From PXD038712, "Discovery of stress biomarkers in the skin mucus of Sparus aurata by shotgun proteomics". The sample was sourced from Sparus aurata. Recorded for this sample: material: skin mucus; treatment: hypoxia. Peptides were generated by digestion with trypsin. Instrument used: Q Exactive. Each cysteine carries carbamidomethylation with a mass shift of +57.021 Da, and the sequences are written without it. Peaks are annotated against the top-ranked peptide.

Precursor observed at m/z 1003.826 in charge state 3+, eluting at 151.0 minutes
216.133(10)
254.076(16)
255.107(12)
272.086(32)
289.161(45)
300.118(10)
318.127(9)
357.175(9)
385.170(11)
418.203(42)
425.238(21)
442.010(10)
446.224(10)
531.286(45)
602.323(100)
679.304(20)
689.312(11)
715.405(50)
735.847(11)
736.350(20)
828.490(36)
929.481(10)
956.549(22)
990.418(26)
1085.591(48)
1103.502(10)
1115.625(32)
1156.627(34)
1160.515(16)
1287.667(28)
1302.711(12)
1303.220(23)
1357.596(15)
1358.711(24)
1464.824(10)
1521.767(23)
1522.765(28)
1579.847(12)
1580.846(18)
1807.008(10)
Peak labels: y2 +NR = 289.161 | y3 +E = 418.203 | y4 +L = 531.286 | y5 +A = 602.323 | y6 +I = 715.405 | y7 +L = 828.490 | y8 +Q = 956.549 | y9 +E = 1085.591 | y10 +A = 1156.627 | y11 +M = 1287.667 | y12 +A = 1358.711 | y13 +Y = 1521.767 | b3 +[Acetyl]-STS = 318.127 | b4 +K = 446.224 | b9 = 990.418 | b10 +L = 1103.502 | b11 +G = 1160.515 | b3-H2O = 300.118 | b13-H2O = 1357.596 | b13-H2O²⁺ = 679.304 | b14-H2O²⁺ = 735.847 | SK internal = 216.133 | LEN internal = 357.175 | y13 M+1 = 1522.765
Putative peptide: [Acetyl]-STSKPNMSDLGQSLYAMAEQLIALENR
Match confidence: 99%
Modifications: acetylation on the N-terminus; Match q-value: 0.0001; Protein: Complement C1q-like protein 4 (LOC115589657, A0A671W0R3); Protein positions: 2-28; Organism: Sparus aurata; Observed mass: 3008.456 Da